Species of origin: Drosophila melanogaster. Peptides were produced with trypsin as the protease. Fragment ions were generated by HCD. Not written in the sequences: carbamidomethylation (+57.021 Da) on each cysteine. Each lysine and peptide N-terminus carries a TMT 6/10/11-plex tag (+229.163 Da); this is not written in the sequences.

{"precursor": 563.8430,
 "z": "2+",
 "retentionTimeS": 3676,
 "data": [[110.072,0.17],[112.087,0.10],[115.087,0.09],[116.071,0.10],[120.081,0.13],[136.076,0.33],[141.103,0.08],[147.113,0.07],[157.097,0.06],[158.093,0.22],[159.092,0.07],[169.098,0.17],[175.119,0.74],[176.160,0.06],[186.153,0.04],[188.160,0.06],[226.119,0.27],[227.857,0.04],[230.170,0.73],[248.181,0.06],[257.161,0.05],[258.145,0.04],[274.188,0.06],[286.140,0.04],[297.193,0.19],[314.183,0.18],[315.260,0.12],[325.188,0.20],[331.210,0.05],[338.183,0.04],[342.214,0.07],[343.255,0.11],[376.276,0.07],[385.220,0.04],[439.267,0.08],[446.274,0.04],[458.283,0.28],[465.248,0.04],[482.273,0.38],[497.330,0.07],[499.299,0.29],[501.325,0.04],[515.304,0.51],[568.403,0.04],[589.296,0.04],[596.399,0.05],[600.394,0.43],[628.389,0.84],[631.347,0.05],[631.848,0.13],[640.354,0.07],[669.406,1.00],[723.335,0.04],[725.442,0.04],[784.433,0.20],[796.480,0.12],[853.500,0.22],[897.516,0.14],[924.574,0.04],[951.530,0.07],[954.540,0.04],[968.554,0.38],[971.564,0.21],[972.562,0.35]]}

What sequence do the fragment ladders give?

The precursor at m/z 563.8430, charge 2+, has a neutral mass of 1125.671 Da.

Stepping through the y ions from the C-terminus, beginning from water plus a proton (19.018):
y1 175.119: +156.101 = R
y2 274.188: +99.069 = V
y3 331.210: +57.022 = G
y5 499.299: +168.089 = maybe A + P; order not shown
y7 669.406: +170.107 = maybe A + V, or G + L/I; order not shown
y8 784.433: +115.027 = D
Last y ion to whole peptide (MH+): 342.25 = L/I with the terminal +229.16

b ions in order from the N-terminus, measured from a proton (1.007):
b1 343.255: +342.248 = L/I with the terminal +229.16
b2 458.283: +115.028 = D
b3 515.304: +57.021 = G
b4 628.389: +113.085 = L/I
b5 725.442: +97.053 = P
b6 796.480: +71.038 = A
b7 853.500: +57.020 = G
Whole peptide (MH+, less water) minus the last b ion: 255.17 = maybe R + V; order not shown

Peptide matched to the spectrum: LDGIPAGVR, computed mass 1125.671 Da. Note that the steps do not separate L from I.

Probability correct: 0.99
Annotation: R-NH3 immonium at 112.087 | internal-PA-CO at 141.103 | internal-GV at 157.097 | y1-NH3 at 158.093 | internal-PA at 169.098 | y1 at 175.119 | internal-PAG at 226.119 | tag ion at 230.170 | y2-NH3 at 257.161 | y2 at 274.188 | internal-DGI at 286.140 | y3-NH3 at 314.183 | a1 at 315.260 | internal-PAGV at 325.188 | y3 at 331.210 | b1 at 343.255 | y4-NH3 at 385.220 | b2 at 458.283 | y5-NH3 at 482.273 | y5 at 499.299 | b3 at 515.304 | a4 at 600.394 | b4 at 628.389 | y7 at 669.406 | b5 at 725.442 | y8 at 784.433 | b6 at 796.480 | b7 at 853.500